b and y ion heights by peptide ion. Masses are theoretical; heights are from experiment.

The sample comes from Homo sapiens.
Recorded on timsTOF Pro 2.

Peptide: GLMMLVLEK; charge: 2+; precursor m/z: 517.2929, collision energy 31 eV
276.155;0.354 (y2),389.239;0.920 (y3),488.308;0.619 (y4),546.278;0.513 (b5),601.392;0.783 (y5),732.432;1.000 (y6),863.473;0.894 (y7)

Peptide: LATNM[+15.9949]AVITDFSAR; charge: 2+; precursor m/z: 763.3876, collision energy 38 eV
333.188;0.407 (y3),400.219;0.085 (b4),480.257;0.303 (y4),547.254;0.486 (b5),595.283;0.306 (y5),618.292;0.342 (b6),696.331;0.219 (y6),717.360;0.208 (b7)
809.415;1.000 (y7),908.484;0.323 (y8),979.521;0.268 (y9),1046.519;0.153 (b10),1126.556;0.243 (y10)

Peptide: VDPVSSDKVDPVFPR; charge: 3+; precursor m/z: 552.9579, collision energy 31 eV
272.172;0.229 (y2),414.709;0.340 (b8^2+),415.232;0.348 (y7^2+),419.240;0.301 (y3),479.279;0.237 (y8^2+),518.309;0.229 (y4),580.309;0.274 (y10^2+),615.361;1.000 (y5)
623.825;0.256 (y11^2+),673.359;0.436 (y12^2+),721.886;0.387 (y13^2+),730.388;0.389 (y6),779.399;0.282 (y14^2+),828.410;0.218 (b8),829.457;0.398 (y7),957.552;0.169 (y8)
1159.611;0.171 (y10),1246.643;0.120 (y11)